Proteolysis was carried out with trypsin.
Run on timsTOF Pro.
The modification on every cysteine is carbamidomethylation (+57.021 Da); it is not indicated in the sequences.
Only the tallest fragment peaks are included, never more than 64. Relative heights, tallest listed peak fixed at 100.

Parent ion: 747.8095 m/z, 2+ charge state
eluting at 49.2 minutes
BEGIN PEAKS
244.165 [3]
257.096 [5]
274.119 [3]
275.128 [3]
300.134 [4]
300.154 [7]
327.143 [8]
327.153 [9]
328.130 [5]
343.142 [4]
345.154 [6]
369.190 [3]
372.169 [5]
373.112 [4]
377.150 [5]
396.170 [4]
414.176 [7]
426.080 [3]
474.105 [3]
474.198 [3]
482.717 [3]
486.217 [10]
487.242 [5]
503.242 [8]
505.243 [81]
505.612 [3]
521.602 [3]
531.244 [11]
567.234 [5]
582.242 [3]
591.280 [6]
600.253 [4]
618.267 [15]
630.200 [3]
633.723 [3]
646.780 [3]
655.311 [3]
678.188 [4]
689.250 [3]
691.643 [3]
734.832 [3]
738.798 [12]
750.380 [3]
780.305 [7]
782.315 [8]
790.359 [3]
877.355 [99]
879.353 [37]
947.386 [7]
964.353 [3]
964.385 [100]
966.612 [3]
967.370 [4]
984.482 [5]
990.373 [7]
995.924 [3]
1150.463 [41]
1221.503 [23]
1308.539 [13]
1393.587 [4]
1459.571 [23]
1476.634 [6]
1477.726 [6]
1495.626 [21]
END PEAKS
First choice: WSAWSPCDPCTK
Conf.: firm
Close rivals: none close
PTMs: only the fixed ones; Calculated monoisotopic mass: 1493.6068 Da; Precursor mass error: -1.6 ppm; Bond coverage: 7 of 11; Source protein: Complement component C9 (c9, A0A8C9X220); Protein positions: 42-53; Neutral mass: 1493.604 Da; Residues whose order the peaks leave open: C7-D8, P9-K12
Annotation: b2 at 274.119, b3-H2O at 327.143, b3 at 345.154, y4 at 505.243, b5-H2O at 600.253, b5 at 618.267, int(PCDPC) at 630.200, precursor-H2O^2 at 738.798, y6 at 780.305, y7 at 877.355, y8 at 964.385, b8 at 990.373, y9 at 1150.463, y10 at 1221.503, y11 at 1308.539